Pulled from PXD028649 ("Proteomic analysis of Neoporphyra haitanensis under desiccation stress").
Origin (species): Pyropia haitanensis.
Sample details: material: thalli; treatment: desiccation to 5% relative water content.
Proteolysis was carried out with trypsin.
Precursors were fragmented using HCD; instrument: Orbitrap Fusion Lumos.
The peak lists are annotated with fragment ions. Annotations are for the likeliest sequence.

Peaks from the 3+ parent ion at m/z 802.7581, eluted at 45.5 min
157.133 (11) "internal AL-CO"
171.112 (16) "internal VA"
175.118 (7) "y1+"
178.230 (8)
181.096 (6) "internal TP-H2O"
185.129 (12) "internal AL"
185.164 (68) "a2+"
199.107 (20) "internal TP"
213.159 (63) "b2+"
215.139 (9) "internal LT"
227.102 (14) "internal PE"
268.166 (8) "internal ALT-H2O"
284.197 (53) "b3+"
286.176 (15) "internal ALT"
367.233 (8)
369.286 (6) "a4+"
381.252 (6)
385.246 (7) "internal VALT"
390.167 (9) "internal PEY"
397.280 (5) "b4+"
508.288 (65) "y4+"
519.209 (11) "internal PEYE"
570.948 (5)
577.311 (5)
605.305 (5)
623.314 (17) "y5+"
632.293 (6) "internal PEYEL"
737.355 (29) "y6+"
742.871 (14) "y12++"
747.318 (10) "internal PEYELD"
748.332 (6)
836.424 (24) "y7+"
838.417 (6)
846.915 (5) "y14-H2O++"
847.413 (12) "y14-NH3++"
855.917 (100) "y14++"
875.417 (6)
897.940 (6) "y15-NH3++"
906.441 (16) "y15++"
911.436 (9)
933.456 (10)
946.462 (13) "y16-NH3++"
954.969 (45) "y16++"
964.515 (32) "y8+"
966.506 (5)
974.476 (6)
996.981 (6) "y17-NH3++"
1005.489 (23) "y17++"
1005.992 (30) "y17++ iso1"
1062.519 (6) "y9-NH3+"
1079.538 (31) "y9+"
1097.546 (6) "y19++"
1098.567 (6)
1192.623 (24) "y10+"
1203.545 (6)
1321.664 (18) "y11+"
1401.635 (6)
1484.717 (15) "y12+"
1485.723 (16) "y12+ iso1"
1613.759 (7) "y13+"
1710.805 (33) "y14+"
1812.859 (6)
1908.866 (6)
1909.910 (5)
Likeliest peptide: LVALTPTPEYELDKVNN[Deamidated]GLYR
Estimated probability: 0.99
Modified residues: deamidation on N17; Elemental formula: C109H172N26O35; Monoisotopic mass: 2405.2478 Da; Precursor mass error: +1.9 ppm; Bonds covered: 17 of 20; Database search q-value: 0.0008; Observed mass: 2405.252 Da; Order not fixed by the main ion series: L1-V2, G18-Y20